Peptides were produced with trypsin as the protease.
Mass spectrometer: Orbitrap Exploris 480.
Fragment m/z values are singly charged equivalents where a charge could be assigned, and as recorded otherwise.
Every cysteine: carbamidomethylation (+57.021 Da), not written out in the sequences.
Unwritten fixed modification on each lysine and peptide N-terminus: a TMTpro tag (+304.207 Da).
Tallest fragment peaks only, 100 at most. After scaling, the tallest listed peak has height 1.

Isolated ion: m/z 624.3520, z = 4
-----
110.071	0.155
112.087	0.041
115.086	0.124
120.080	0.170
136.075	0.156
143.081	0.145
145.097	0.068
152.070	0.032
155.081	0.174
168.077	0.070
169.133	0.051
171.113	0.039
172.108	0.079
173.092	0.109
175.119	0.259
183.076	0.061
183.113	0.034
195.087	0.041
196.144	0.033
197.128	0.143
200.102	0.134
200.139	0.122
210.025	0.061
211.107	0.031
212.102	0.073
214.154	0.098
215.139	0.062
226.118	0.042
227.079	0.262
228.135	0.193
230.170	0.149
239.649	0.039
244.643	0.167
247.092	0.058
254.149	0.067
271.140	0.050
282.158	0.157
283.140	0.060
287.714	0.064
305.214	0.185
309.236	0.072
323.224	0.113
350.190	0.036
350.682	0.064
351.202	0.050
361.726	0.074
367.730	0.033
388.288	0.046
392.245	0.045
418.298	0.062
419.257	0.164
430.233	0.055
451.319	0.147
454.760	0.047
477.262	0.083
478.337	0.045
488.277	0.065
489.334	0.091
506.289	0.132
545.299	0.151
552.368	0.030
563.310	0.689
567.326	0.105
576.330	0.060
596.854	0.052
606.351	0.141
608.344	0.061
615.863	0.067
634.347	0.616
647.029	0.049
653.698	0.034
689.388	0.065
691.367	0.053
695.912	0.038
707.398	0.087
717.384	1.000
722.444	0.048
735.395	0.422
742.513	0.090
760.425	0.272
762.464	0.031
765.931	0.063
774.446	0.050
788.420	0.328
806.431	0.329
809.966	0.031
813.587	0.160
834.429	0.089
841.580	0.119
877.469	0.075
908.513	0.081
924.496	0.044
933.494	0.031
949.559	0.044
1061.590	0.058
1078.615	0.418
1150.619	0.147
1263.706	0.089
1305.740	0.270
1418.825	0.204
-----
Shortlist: {"NSGATAAAQINIGIADKDR": 0.99}
Theoretical neutral mass: 2493.3796 Da
Precursor mass error: -0.3 ppm
Residues the ladder does not order: A8-Q9, N11-I12, G13-I14, A15-D16, K17-D18
Annotated peaks:
175.119,y1
722.444,y3
361.726,y3^2
908.513,y5
454.760,y5^2
1078.615,y7
1305.740,y9
1418.825,y10
419.257,b1
506.289,b2
563.310,b3
634.347,b4
735.395,b5
806.431,b6
877.469,b7
1061.590,y7-NH3
488.277,b2-H2O
545.299,b3-H2O
717.384,b5-H2O
788.420,b6-H2O
606.351,a4
707.398,a5
115.086,int(AA-CO)
143.081,int(AA)
145.097,int(AT-CO)
155.081,int(AT-H2O)
171.113,int(IG)
172.108,int(AQ-CO)
173.092,int(AT)
200.102,int(AQ)
200.139,int(IN-CO)
228.135,int(IN)
271.140,int(AAQ)
112.087,Imm-R-NH3
305.214,intact tag